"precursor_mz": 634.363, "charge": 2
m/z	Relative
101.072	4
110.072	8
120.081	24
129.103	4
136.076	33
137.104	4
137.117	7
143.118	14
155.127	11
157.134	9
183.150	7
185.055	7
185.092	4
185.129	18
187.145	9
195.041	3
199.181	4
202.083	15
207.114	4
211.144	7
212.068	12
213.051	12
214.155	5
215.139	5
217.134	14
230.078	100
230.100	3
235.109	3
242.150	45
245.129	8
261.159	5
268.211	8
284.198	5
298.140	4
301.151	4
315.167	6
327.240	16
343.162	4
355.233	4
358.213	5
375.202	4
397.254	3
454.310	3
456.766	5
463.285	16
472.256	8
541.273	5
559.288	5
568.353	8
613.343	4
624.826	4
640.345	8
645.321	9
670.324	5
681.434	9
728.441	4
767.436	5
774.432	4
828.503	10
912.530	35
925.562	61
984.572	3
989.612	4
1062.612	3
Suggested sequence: DNLPFLNSVLK[+8.0142]
Confidence: 0.99
Mods: a heavy SILAC label on K11 | Molecular formula: C52[13C]6H94N12[15N]2O17 | Monoisotopic mass: 1266.7063 Da | Cleavages seen: 8 of 10 | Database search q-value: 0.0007 | Protein: Inositol polyphosphate 4-phosphatase type II (INPP4B, O15327) | Residues: 222-232 | Protein's organism: Homo sapiens | Residues whose order the peaks leave open: D1-N2, S8-V9
Fragment annotation:
230.078: b2
925.562: y8
120.081: F immonium
463.285: y8^2
202.083: a2
217.134: int. PF-CO
212.068: b2-H2O
213.051: b2-NH3
155.127: y1
828.503: y7
681.434: y6
268.211: y2
472.256: int. NLPF
245.129: int. PF
568.353: y5
183.150: int. LP-CO
137.117: y1-H2O
211.144: int. LP
315.167: a3
358.213: int. LPF
261.159: int. FL
559.288: int. PFLNS
343.162: b3
375.202: int. FLN
301.151: int. NSV
454.310: y4

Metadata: Sampled organism(s): Homo sapiens. Conditions of this sample: strain: SNU-1; material: cells; health: stomach cancer; fraction: fraction 7. Protease for the digest: trypsin. Instrument: Q Exactive (fragmentation by HCD).